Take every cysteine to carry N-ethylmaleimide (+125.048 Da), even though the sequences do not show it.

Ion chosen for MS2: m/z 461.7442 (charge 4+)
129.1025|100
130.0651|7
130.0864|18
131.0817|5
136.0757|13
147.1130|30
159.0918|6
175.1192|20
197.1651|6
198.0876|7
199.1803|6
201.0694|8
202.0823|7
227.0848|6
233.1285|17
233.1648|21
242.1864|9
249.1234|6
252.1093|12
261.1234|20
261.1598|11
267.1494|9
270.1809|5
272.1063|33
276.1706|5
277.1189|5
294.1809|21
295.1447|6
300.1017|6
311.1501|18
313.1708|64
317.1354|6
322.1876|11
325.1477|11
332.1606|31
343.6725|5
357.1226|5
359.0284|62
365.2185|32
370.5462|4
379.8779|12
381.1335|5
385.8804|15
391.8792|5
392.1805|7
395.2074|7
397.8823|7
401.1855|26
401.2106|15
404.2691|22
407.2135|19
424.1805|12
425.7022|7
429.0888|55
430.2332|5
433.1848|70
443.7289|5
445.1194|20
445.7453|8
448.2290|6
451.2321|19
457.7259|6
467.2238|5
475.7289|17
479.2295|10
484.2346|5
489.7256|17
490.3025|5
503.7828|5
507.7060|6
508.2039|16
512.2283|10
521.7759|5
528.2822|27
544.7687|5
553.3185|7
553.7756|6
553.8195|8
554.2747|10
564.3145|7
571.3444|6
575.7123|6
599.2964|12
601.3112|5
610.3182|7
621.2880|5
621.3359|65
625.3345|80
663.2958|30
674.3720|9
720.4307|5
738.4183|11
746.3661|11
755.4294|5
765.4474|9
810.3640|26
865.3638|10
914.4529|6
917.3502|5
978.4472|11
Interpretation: HNM[Oxidation]LHTDIKLPYAFK
Certainty: 99%
Modified residues: oxidation on M3; Share of listed intensity explained: 44%; Backbone bonds with an ion: 11 of 14; Protein: Alanine--tRNA ligase, mitochondrial (AlaRS-m, Q9VRJ1); Protein's organism: Drosophila melanogaster; Neutral mass: 1842.948 Da
Peak identities:
129.1025: y(1)-H2O
625.3345: y(5)
433.1848: b(7)++
313.1708: y(5)++
365.2185: y(3)
332.1606: PYA internal
147.1130: y(1)
528.2822: y(4)
294.1809: y(2)
407.2135: b(10)+++
130.0864: y(1)-NH3
489.7256: b(8)++
136.0757: Imm-Y
252.1093: b(2)
424.1805: b(7)-H2O++
325.1477: b(5)++
738.4183: y(6)
978.4472: b(8)
479.2295: PYAF internal
865.3638: b(7)
512.2283: b(4)
445.7453: prec-CH4SO++++
610.3182: b(10)++
914.4529: b(8)-CH4SO
553.7756: b(9)++
448.2290: b(4)-CH4SO
381.1335: b(3)-H2O
601.3112: b(10)-H2O++
490.3025: y(8)++
276.1706: y(2)-H2O
484.2346: a(4)
467.2238: LHTD internal
544.7687: b(9)-H2O++
Further peaks fit a co-eluting peptide: ACGLEFR, 2+, precursor 460.72. Ions: y(1) 175.1192, b(2) 300.1017, y(2) 322.1876, b(3) 357.1226, y(3) 451.2321, y(4) 564.3145, y(5) 621.3359

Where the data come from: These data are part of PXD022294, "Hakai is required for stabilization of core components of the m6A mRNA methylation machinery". Biological source: Drosophila melanogaster. Digest: trypsin. Acquisition details: instrument Q Exactive Plus, fragmentation HCD.